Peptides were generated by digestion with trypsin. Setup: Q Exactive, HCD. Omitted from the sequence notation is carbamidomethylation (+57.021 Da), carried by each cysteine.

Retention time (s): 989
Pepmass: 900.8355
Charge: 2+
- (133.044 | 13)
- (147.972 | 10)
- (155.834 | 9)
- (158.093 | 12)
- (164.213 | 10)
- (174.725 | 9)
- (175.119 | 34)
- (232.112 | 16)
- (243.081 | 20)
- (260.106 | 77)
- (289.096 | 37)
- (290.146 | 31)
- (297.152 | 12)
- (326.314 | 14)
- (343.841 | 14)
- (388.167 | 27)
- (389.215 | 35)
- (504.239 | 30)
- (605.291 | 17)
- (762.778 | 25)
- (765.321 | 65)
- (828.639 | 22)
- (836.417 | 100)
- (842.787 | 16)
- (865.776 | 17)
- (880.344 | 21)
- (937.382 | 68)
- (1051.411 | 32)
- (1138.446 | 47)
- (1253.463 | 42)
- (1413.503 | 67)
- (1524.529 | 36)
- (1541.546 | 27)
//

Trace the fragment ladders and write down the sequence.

The precursor has m/z 900.8355 and charge 2+, which gives a neutral mass of 1799.656 Da.

The y-ion series, read from the C-terminus, with a start of 19.018 (water plus a proton):
y1 175.119: +156.101 = R
y2 290.146: +115.027 = D
y3 389.215: +99.069 = V
y4 504.239: +115.024 = D
y5 605.291: +101.052 = T
y6 765.321: +160.030 = C(+57.02)
y7 880.344: +115.023 = D
y8 937.382: +57.038 = G
y9 1051.411: +114.029 = N
y10 1138.446: +87.035 = S
y11 1253.463: +115.017 = D
y12 1413.503: +160.040 = C(+57.02)
y13 1541.546: +128.043 = Q
Intact peptide (MH+) less the final y ion: 259.12 = a gap that fits C(+57.02) + V, or K + M, or M + Q (order open)

Starting from a proton (1.007), the b series reads from the N-terminus:
b2 260.106: +259.099 = a gap that fits C(+57.02) + V, or M + Q (order open)
b3 388.167: +128.061 = Q

Reading, N- to C-terminus: <259.099>QCDSNGDCTDVDR (unresolved stretches are given as masses).

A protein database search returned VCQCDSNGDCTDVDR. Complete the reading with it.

259.099 = VC(cam) (calculated 259.099)
Total: 1799.651 Da calculated, 1799.656 Da from the precursor.

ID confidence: 0.99
Peak annotations:
  175.12 y1
  290.15 y2
  389.22 y3
  504.24 y4
  605.29 y5
  765.32 y6
  880.34 y7
  937.38 y8
  1051.41 y9
  1138.45 y10
  1253.46 y11
  1413.50 y12
  1541.55 y13
  260.11 b2
  388.17 b3
  158.09 y1-NH3
  1524.53 y13-NH3
  762.78 y13-NH3++
  842.79 y14-NH3++
  232.11 a2
  289.10 CQ internal
  133.04 imm C(cam)